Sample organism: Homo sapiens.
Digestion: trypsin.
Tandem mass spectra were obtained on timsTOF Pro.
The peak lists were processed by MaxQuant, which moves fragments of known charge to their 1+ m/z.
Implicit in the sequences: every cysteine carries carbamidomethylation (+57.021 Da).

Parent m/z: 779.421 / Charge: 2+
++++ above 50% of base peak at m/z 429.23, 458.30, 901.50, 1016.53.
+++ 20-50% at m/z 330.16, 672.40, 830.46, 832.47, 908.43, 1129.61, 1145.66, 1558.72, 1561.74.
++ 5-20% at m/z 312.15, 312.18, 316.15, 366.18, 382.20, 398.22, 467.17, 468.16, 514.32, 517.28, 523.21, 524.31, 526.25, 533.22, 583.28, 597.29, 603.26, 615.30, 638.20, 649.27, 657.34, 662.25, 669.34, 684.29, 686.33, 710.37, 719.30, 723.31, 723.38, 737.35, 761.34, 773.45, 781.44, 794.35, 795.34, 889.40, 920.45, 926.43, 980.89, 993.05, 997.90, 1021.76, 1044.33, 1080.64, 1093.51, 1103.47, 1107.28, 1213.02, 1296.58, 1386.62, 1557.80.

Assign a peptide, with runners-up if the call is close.
ISEVLDAGTVDPLTK - very high, 99%

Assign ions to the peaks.
ion	m/z
y10	1016.53
b4	429.23
y9	901.50
y4	458.30
y11	1129.61
b3	330.16
y8	830.46
y6	672.40
y7	773.45
b3-H2O	312.15
b5-H2O	524.31
b6	657.34
b7-H2O	710.37

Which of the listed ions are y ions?
y4, y6, y7, y8, y9, y10 and y11.

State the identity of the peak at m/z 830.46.
The m/z 830.46 peak is y8, meaning the last 8 residues (GTVDPLTK), charge 1+.